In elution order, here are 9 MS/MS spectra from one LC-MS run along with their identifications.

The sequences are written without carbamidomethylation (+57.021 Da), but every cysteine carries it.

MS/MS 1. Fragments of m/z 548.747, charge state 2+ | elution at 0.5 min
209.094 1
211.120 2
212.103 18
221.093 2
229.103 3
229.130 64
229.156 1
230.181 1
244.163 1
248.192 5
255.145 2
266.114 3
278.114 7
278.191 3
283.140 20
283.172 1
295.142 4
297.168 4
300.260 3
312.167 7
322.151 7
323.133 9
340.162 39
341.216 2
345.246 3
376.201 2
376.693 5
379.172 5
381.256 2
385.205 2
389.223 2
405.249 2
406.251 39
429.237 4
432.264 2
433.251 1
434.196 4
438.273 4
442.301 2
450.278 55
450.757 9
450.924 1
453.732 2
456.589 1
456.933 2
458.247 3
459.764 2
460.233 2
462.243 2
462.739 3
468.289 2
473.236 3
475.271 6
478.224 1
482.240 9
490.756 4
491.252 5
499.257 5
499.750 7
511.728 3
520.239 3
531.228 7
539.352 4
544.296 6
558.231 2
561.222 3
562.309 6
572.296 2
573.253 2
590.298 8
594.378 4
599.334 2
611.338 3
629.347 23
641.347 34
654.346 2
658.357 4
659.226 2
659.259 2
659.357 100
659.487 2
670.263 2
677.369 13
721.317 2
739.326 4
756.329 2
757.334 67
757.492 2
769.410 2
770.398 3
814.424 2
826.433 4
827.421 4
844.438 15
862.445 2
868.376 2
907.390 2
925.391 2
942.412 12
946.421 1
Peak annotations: y3 +PQR(+6.02) at 406.251 | y4 +S(+79.97) at 573.253 | y6 +PS at 757.334 | y6++ at 379.172 | y8 +GQ at 942.412 | y9++ +P at 520.239 | b3 +GPG at 212.103 | b4 +Q at 340.162 | y3-NH3 at 389.223 | y4-H3PO4 at 475.271 | y5-H3PO4 at 562.309 | y6-H3PO4 at 659.357 | y6-H2O at 739.326 | y7-H2O++ at 434.196 | y8-H3PO4 at 844.438 | y8-NH3 at 925.391 | y9-NH3++ at 511.728 | b4-H2O at 322.151 | b4-NH3 at 323.133 | a4 at 312.167 | internal PGQ at 283.140
Match: GPGQPSS(+79.97)PQR(+6.02)
Reliability: 99%
Calculated monoisotopic mass: 1095.4806 Da
Matched intensity: 47%
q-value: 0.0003
Residues whose order the peaks leave open: P5-S6, P8-R10

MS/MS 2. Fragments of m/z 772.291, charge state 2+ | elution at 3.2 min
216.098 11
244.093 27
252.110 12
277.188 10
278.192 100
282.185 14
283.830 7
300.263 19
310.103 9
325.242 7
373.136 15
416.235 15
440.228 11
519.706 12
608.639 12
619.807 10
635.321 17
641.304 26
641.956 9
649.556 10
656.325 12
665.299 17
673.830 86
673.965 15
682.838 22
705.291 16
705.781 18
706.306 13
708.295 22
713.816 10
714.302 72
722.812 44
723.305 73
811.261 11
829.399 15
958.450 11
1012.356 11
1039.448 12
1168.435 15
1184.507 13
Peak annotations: y2 +PR(+6.02) at 278.192 | b2 +NE at 244.093 | b3 +E at 373.136 | b9 at 1012.356 | y6-H3PO4 at 635.321 | y8-H3PO4 at 829.399 | y9-H3PO4 at 958.450 | y9-H2O++ at 519.706 | b11-H3PO4 at 1168.435 | a2 at 216.098 | prec-H3PO4++ at 723.305
Match: NEEDEGHSNSS(+79.97)PR(+6.02)
Reliability: 95%
Calculated monoisotopic mass: 1542.5679 Da
Matched intensity: 36%
Residues whose order the peaks leave open: N1-E2, D4-N9, S10-S11, P12-R13

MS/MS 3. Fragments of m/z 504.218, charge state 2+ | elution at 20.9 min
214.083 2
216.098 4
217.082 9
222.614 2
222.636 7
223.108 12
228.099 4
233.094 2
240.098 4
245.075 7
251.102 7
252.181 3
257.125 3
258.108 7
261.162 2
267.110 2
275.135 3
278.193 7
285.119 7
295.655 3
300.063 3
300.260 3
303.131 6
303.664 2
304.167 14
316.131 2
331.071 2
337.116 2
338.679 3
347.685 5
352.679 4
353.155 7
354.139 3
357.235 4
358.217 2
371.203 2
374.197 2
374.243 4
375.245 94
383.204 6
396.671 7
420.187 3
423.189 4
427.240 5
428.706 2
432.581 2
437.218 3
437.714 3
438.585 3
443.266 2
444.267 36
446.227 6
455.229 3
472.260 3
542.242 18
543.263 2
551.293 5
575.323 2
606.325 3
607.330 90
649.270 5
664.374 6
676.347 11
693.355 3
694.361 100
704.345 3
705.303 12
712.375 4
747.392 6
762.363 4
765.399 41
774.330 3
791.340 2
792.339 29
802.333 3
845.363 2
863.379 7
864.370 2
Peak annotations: y2 +PR(+6.02) at 278.193 | y3 +P at 375.245 | y4 +S(+79.97) at 542.242 | y5 +Y at 705.303 | y5++ at 353.155 | y6 +S at 792.339 | y6++ at 396.671 | y7 +A at 863.379 | b3 +GSA at 216.098 | b4 +S at 303.131 | y2-NH3 at 261.162 | y3-H2O at 357.235 | y3-NH3 at 358.217 | y4-H3PO4 at 444.267 | y4-H3PO4++ at 222.636 | y5-H3PO4 at 607.330 | y5-H3PO4++ at 304.167 | y6-H3PO4 at 694.361 | y6-H2O at 774.330 | y6-H3PO4++ at 347.685 | y7-H3PO4 at 765.399 | y7-H2O at 845.363 | y7-H3PO4++ at 383.204 | y7-H2O++ at 423.189 | b4-H2O at 285.119 | a4 at 275.135 | prec-H3PO4++ at 455.229 | internal SY-CO at 223.108 | internal SY-H2O at 233.094 | internal SY at 251.102 | internal YS(+79.97) at 331.071
Match: GSASYS(+79.97)PPR(+6.02)
Reliability: 99%
Calculated monoisotopic mass: 1006.4217 Da
Matched intensity: 76%
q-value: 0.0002
Residues whose order the peaks leave open: G1-S2, P8-R9

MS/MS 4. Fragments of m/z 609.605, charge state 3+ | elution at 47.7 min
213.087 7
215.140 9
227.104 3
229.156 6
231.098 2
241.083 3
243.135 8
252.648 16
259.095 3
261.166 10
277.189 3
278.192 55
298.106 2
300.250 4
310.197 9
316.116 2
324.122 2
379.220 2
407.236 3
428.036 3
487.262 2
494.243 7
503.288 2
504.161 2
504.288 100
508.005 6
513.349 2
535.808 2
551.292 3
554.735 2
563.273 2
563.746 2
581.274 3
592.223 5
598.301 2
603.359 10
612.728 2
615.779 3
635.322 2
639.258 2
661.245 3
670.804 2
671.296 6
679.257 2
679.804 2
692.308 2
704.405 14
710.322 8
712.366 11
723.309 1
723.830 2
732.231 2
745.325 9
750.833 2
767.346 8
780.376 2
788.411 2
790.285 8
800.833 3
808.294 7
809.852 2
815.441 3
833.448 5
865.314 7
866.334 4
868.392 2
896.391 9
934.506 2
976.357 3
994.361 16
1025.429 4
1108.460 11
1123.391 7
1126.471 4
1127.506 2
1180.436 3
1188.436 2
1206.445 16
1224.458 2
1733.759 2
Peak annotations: y2 +PR(+6.02) at 278.192 | y3 +E at 407.236 | y4 +P at 504.288 | y4++ at 252.648 | y5 +V at 603.359 | y6 +T at 704.405 | y7 +E at 833.448 | b2 +R(+6.02)F at 310.197 | b4 +S(+79.97)D at 592.223 | b5 +S at 679.257 | b6 +E at 808.294 | b7 +G at 865.314 | b8 +E at 994.361 | b9 +E at 1123.391 | b10 +T at 1224.458 | b10++ at 612.728 | y2-NH3 at 261.166 | y4-NH3 at 487.262 | y7-H2O at 815.441 | b3-H3PO4 at 379.220 | b4-H3PO4 at 494.243 | b5-H3PO4 at 581.274 | b5-H2O at 661.245 | b6-H3PO4 at 710.322 | b6-H2O at 790.285 | b7-H3PO4 at 767.346 | b8-H3PO4 at 896.391 | b8-H2O at 976.357 | b9-H3PO4 at 1025.429 | b10-H3PO4 at 1126.471 | b10-H2O at 1206.445 | b10-H3PO4++ at 563.746 | internal ET-H2O at 213.087 | internal PE at 227.104 | internal ET at 231.098 | internal EE-H2O at 241.083 | internal EE at 259.095 | internal EGE-H2O at 298.106 | internal EGE at 316.116
Match: R(+6.02)FS(+79.97)DSEGEETVPEPR(+6.02)
Reliability: 99%
Calculated monoisotopic mass: 1825.7922 Da
Matched intensity: 73%
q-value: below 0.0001
Residues whose order the peaks leave open: R1-F2, S3-D4, P14-R15

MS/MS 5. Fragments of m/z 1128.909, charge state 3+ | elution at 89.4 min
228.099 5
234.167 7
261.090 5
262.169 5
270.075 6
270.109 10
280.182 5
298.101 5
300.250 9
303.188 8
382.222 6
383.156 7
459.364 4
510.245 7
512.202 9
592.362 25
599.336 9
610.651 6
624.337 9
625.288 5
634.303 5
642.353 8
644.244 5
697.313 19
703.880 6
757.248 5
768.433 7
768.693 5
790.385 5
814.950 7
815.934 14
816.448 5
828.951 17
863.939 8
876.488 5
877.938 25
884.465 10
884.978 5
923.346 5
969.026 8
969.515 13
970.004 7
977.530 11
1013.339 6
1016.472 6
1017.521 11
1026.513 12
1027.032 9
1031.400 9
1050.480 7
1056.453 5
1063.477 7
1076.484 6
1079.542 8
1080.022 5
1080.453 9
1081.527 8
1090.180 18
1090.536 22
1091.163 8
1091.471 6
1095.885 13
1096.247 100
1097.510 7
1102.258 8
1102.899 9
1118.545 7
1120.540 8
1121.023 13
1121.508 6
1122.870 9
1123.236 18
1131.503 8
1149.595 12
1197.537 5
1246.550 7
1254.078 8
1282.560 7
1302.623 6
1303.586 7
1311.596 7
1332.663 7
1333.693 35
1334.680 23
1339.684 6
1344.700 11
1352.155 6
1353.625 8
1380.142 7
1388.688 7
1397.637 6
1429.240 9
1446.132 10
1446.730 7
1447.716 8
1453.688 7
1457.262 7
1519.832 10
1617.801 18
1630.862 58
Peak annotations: y4 at 382.222 | y6 +PL at 592.362 | y12 at 1149.595 | y14 +PS at 1333.693 | y17 +PSL at 1630.862 | y17++ at 815.934 | y18++ +H at 884.465 | y20++ +GL at 969.515 | y28++ at 1344.700 | y31++ +GPA at 1457.262 | b2 +R(+6.02)A at 234.167 | b7 at 697.313 | b15 at 1447.716 | b17 +GL at 1617.801 | b18++ +H at 877.938 | b21++ +PSL at 1026.513 | b23++ +PS at 1118.545 | y9-H2O at 876.488 | b3-H3PO4 at 303.188 | b3-H2O at 383.156 | b5-NH3 at 512.202 | b7-H3PO4 at 599.336 | b16-H3PO4++ at 703.880 | b17-H3PO4 at 1519.832 | b18-H3PO4++ at 828.951 | b21-H3PO4++ at 977.530 | b21-H2O++ at 1017.521 | b29-NH3++ at 1388.688 | prec-H3PO4+++ at 1096.247 | prec-NH3+++ at 1123.236
Match: R(+6.02)AS(+79.97)AGPAPGPVVTAEGLHPSLPSPTGNSTPLGSSK(+4.03)
Reliability: 90%
Calculated monoisotopic mass: 3383.7120 Da
Matched intensity: 49%
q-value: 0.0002
Residues whose order the peaks leave open: R1-A2, S3-A4, G5-A7, P8-E15, G16-L17, P19-L21, P22-S23, P24-T29, P30-L31, G32-K35

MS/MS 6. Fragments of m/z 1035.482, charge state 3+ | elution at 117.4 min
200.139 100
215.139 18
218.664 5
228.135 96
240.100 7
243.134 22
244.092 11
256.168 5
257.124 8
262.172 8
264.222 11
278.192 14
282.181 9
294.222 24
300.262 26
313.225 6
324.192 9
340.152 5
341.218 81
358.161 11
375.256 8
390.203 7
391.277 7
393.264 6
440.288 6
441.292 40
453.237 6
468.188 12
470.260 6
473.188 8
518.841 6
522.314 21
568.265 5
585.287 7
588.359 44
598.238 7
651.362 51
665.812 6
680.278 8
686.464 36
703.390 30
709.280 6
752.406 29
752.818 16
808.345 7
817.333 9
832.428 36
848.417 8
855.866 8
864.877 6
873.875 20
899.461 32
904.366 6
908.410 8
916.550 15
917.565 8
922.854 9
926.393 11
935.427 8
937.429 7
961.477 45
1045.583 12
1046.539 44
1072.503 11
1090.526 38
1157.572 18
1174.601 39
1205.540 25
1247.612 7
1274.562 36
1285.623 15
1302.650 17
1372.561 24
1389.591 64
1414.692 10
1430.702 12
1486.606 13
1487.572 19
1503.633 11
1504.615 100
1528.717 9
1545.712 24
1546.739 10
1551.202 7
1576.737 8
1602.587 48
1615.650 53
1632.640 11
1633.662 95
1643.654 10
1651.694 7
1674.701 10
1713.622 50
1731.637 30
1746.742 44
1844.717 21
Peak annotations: y2 +LK(+4.03) at 264.222 | y3 +E at 393.264 | y6 +TEE at 752.406 | y7 +F at 899.461 | y8 +F at 1046.539 | y9 +Q at 1174.601 | y10 +Q at 1302.650 | y11 +Q at 1430.702 | y12 +D at 1545.712 | b2 +K(+4.03)E at 262.172 | b4 +FL at 522.314 | b5 +E at 651.362 | b13 at 1674.701 | y3-H2O at 375.256 | y9-NH3 at 1157.572 | y10-NH3 at 1285.623 | y12-NH3 at 1528.717 | y17-H3PO4++ at 1072.503 | b10-H3PO4 at 1247.612 | b13-H3PO4 at 1576.737
Match: K(+4.03)EFLEPDS(+79.97)WETLDQQQFFTEEELK(+4.03)
Reliability: 95%
Not ruled out: K(+4.03)EFLEPDSWET(+79.97)LDQQQFFTEEELK(+4.03) (5%)
Positional isomers that this scan does not fully resolve.
Calculated monoisotopic mass: 3103.4191 Da
Matched intensity: 19%
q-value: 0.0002
Residues whose order the peaks leave open: K1-E2, F3-L4, P6-L12, T19-E21, L23-K24

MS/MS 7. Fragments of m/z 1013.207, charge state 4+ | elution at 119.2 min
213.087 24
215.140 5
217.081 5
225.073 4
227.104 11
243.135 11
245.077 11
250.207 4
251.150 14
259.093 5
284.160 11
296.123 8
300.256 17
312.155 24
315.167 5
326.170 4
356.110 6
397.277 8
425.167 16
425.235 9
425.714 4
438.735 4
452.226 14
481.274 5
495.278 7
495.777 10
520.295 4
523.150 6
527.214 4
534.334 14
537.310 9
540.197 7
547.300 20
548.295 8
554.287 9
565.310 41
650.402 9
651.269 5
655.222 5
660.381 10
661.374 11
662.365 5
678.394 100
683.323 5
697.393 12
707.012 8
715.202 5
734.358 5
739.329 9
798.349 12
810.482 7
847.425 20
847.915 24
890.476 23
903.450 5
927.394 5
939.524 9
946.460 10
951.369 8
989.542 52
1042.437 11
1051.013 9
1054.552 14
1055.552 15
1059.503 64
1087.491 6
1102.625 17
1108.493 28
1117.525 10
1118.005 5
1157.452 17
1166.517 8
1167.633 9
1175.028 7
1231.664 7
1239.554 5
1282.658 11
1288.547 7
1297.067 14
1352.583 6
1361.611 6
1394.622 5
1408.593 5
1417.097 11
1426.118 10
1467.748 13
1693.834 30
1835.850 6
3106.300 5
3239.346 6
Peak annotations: y2 +VK(+4.03) at 250.207 | y3 +F at 397.277 | y4 +H at 534.334 | y5 +Y at 697.393 | y6 +L at 810.482 | y7 +E at 939.524 | y8 +D at 1054.552 | y9 +I at 1167.633 | y10 +D at 1282.658 | y12 +GQ at 1467.748 | y14 +PE at 1693.834 | y14++ at 847.425 | y18++ at 1108.493 | y18+++ at 739.329 | b2 +LH at 251.150 | b4 +NS at 452.226 | b5 +I at 565.310 | b6 +I at 678.394 | b8 +PD at 890.476 | b9 +V at 989.542 | b9++ at 495.278 | b10 +L at 1102.625 | b11 +E at 1231.664 | y16-H3PO4++ at 946.460 | y18-H3PO4++ at 1059.503 | b5-H2O at 547.300 | b6-H2O at 660.381 | b6-NH3 at 661.374 | a6 at 650.402 | internal PD at 213.087 | internal LE-CO at 215.140 | internal ED-CO at 217.081 | internal PE at 227.104 | internal LE at 243.135 | internal ED at 245.077 | internal EE at 259.093 | internal PDV at 312.155 | internal NSI at 315.167 | internal IPD at 326.170 | internal PEGQD at 527.214 | internal PDVLE at 554.287 | internal PDVLEE at 683.323 | y8 13C at 1055.552
Match: LHNSIIPDVLEEDEDDPES(+79.97)EPEGQDIDELYHFVK(+4.03)
Reliability: 99%
Calculated monoisotopic mass: 4048.7929 Da
Matched intensity: 66%
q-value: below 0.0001
Residues whose order the peaks leave open: L1-H2, N3-S4, P7-D8, E12-D16, P17-E20, P21-E22, G23-Q24, V33-K34

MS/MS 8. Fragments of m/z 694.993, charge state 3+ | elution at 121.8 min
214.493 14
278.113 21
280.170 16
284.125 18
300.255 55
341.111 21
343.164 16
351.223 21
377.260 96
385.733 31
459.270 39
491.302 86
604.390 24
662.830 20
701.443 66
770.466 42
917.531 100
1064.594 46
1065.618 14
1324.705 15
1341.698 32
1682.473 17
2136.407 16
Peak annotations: y3 +PVR(+6.02) at 377.260 | y4 +N at 491.302 | y5 +L at 604.390 | y6 +P at 701.443 | y6++ at 351.223 | y7-H3PO4 at 770.466 | y7-H3PO4++ at 385.733 | y8-H3PO4 at 917.531 | y8-H3PO4++ at 459.270 | y9-H3PO4 at 1064.594 | y11-H3PO4 at 1341.698 | b3-H2O at 284.125 | internal YN at 278.113 | internal NDI at 343.164
Match: ATENDIYNFFS(+79.97)PLNPVR(+6.02)
Reliability: 95%
Calculated monoisotopic mass: 2081.9555 Da
Matched intensity: 77%
Residues whose order the peaks leave open: A1-S11, P15-R17

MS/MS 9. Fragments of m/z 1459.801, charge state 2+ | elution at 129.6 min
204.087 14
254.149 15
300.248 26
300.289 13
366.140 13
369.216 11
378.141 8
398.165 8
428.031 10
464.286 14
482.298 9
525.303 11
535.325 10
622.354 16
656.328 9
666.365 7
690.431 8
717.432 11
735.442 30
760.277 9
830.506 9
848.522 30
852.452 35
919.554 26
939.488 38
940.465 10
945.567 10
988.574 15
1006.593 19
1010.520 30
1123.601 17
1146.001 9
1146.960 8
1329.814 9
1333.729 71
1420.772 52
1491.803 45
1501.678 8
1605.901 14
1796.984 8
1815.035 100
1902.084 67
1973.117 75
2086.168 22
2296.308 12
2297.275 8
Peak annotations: y3 +STR(+6.02) at 369.216 | y6 +SAE at 656.328 | y8 +PV at 852.452 | y9 +S at 939.488 | y10 +A at 1010.520 | y11 +L at 1123.601 | y13 +PL at 1333.729 | y14 +S at 1420.772 | y15 +A at 1491.803 | y18 +PLL at 1815.035 | y19 +S at 1902.084 | y20 +A at 1973.117 | y21 +L at 2086.168 | y23 +PL at 2296.308 | b3-H2O at 254.149 | b6-H3PO4 at 525.303 | b7-H3PO4 at 622.354 | b8-H3PO4 at 735.442 | b9-H3PO4 at 848.522 | b10-H3PO4 at 919.554 | b11-H3PO4 at 1006.593 | b14-H3PO4 at 1329.814 | internal S(+79.97)PL at 378.141 | internal PLLAS at 482.298
Match: ATVLAS(+79.97)PLLASPLLASPLLASPVSAESTR(+6.02)
Reliability: 95%
Calculated monoisotopic mass: 2917.5873 Da
Matched intensity: 76%
Residues whose order the peaks leave open: A1-S6, P7-L8, P12-L14, P17-L18, P22-V23, S24-E26, S27-R29

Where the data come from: The sample was sourced from Homo sapiens. Recorded for this sample: strain: Jurkat (CD22BBz CAR clone) co-incubated with NALM6; material: cells; time: 15 min co-incubation; extract: phosphopeptides (TiO2 and Fe-NTA enrichment); fraction: high pH fraction 5. Proteins were subjected to digestion with trypsin. Mass spectrometer: Q Exactive HF-X. Fragmentation method: HCD.